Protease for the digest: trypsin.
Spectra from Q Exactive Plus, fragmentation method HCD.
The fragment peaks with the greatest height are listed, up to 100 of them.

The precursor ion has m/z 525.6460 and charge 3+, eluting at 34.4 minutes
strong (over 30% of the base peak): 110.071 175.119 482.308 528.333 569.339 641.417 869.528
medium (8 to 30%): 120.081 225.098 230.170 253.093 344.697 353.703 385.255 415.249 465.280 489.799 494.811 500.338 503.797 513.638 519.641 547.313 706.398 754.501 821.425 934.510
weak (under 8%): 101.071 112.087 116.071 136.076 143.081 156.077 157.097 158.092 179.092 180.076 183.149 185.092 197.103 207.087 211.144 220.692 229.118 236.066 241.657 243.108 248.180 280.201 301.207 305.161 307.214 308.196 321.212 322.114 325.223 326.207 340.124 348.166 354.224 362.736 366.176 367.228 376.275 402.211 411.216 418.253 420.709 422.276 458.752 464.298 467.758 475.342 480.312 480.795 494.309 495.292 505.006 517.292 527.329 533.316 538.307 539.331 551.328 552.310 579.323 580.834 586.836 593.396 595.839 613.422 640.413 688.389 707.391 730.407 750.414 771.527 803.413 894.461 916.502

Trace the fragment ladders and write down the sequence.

The 3+ precursor ion, m/z 525.6460, has neutral mass 1573.916 Da.

In the y series, reading runs from the C-terminus and begins at water plus a proton (19.018):
y1 175.119: +156.101 = R
y3 385.255: +210.136 = tentatively L/I + P, order unknown
y4 482.308: +97.053 = P
y5 569.339: +87.031 = S
y6 706.398: +137.059 = H
y7 821.425: +115.027 = D
y8 934.510: +113.085 = L/I
Mass difference, last y ion to MH+: 640.41 = a stretch that the mass alone does not identify

For the b series, read from the N-terminus and start from a proton (1.007):
b1 301.207: +300.200 = A with the terminal +229.16
b2 415.249: +114.042 = N
b3 528.333: +113.084 = L/I
b4 641.417: +113.084 = L/I
b5 754.501: +113.084 = L/I
b6 869.528: +115.027 = D

Partial sequence: (+229.16)-ANLLLDHSP[210.136]R. L is written for L/I.

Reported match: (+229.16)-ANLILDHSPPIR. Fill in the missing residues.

PI weighs 210.137, for the gap of 210.136.
Its calculated mass is 1573.914 Da, and the precursor gives 1573.916.

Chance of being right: 99%
Peaks accounted for: 110.071 -> imm(H); 112.087 -> imm(R-17); 157.097 -> internal-SP-28; 158.092 -> y1-17; 175.119 -> y1; 183.149 -> internal-PI-28; 185.092 -> internal-SP; 197.103 -> internal-HS-28; 207.087 -> internal-HS-18; 211.144 -> internal-PI; 225.098 -> internal-HS; 229.118 -> internal-LD; 230.170 -> cleaved tag; 241.657 -> y4^2+; 253.093 -> internal-DH; 301.207 -> b1; 308.196 -> internal-PPI; 322.114 -> internal-DHS-18; 340.124 -> internal-DHS; 344.697 -> y6-18^2+; 353.703 -> y6^2+; 366.176 -> internal-LDH; 385.255 -> y3; 402.211 -> y7-18^2+; 411.216 -> y7^2+; 415.249 -> b2; 458.752 -> y8-18^2+; 464.298 -> y4-18; 465.280 -> y4-17; 467.758 -> y8^2+; 482.308 -> y4; 500.338 -> a3; 503.797 -> b7^2+; 519.641 -> p-18^3+; 528.333 -> b3; 538.307 -> b8-18^2+; 547.313 -> b8^2+; 551.328 -> y5-18; 552.310 -> y5-17; 569.339 -> y5; 586.836 -> b9-18^2+; 595.839 -> b9^2+; 613.422 -> a4; 641.417 -> b4; 688.389 -> y6-18; 706.398 -> y6; 754.501 -> b5; 803.413 -> y7-18; 821.425 -> y7; 869.528 -> b6; 916.502 -> y8-18; 934.510 -> y8